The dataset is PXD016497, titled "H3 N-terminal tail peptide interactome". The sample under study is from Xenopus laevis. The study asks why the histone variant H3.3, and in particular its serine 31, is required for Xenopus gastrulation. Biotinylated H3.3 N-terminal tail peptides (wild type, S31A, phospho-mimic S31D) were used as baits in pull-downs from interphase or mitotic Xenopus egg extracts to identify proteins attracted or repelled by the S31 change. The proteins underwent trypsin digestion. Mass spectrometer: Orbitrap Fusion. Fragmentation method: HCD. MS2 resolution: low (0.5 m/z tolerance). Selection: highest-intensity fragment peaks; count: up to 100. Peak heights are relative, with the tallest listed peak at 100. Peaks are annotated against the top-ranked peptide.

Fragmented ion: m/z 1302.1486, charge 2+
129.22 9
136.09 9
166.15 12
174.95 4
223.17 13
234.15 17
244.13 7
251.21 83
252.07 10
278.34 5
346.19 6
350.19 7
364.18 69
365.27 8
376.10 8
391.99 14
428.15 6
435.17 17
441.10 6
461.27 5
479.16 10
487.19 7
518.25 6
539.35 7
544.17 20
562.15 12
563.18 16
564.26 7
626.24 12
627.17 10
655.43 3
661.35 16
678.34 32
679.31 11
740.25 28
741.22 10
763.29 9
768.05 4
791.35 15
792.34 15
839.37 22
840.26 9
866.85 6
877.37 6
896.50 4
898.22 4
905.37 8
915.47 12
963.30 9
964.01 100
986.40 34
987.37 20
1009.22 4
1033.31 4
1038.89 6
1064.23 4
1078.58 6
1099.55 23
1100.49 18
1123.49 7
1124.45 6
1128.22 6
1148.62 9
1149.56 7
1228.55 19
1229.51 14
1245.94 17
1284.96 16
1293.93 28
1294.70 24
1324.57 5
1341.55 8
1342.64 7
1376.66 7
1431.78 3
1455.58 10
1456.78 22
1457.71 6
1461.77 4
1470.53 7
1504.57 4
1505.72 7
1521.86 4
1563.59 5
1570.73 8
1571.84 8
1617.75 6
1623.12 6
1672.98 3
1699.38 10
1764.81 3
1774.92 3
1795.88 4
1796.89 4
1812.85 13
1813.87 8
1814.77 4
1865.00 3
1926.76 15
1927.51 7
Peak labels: {"136.09": "imm(Y)", "174.95": "y1", "223.17": "a2", "244.13": "y2-H2O", "251.21": "b2", "346.19": "b3-H2O", "364.18": "b3", "365.27": "b3 isotope", "376.10": "y3", "435.17": "b4", "539.35": "y4", "563.18": "b5", "564.26": "b5 isotope", "626.24": "y5", "661.35": "b6-NH3", "678.34": "b6", "679.31": "b6 isotope", "740.25": "y6", "741.22": "y6 isotope", "791.35": "b7", "839.37": "y7", "840.26": "y7 isotope", "877.37": "a8", "905.37": "b8", "963.30": "y16²⁺", "986.40": "y8", "987.37": "y8 isotope", "1099.55": "y9", "1100.49": "y9 isotope", "1148.62": "b10", "1149.56": "b10 isotope", "1228.55": "y10", "1229.51": "y10 isotope", "1293.93": "p-NH3²⁺", "1324.57": "y11-NH3", "1341.55": "y11", "1342.64": "y11 isotope", "1455.58": "y12", "1504.57": "b13", "1570.73": "y13", "1571.84": "y13 isotope", "1617.75": "b14", "1764.81": "b15", "1795.88": "y15-NH3", "1796.89": "y15-NH3 isotope", "1812.85": "y15", "1813.87": "y15 isotope"}
Top candidate: LHIAQDINQDNLELFVNSYNSR
Reliability: near certain
Precursor mass error: +1.9 ppm | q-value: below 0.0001 | Order taken from the database: L1-H2, N20-S21